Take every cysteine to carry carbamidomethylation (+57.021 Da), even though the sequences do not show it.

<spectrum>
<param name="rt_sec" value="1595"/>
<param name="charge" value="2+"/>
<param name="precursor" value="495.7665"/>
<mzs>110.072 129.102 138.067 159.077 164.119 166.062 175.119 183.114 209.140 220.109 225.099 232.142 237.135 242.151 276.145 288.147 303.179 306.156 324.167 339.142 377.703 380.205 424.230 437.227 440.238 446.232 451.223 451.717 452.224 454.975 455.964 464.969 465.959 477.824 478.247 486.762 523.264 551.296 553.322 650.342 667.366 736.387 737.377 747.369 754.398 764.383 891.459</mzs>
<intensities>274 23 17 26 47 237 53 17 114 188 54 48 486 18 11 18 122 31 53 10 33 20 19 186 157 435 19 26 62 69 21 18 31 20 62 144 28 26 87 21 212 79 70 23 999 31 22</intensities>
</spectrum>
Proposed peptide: VHSNLHAGR (0.99)
Elemental formula: C41H67N17O12
Error: +3.0 ppm
Share of listed intensity explained: 79%
Precursor neutral mass: 989.518 Da
Order not fixed by the main ion series: none
Peak identities: 110.072 -> H immonium, 175.119 -> y1, 209.140 -> a2, 225.099 -> HS internal, 232.142 -> y2, 237.135 -> b2, 303.179 -> y3, 306.156 -> b3-18, 324.167 -> b3, 339.142 -> HSN internal, 377.703 -> y7^2+, 437.227 -> y8-18^2+, 440.238 -> y4, 446.232 -> y8^2+, 452.224 -> HSNL internal, 486.762 -> precursor-18^2+, 551.296 -> b5, 553.322 -> y5, 650.342 -> y6-17, 667.366 -> y6, 736.387 -> y7-18, 737.377 -> y7-17, 754.398 -> y7, 891.459 -> y8

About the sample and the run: Organism: Homo sapiens. The fragments were produced by HCD.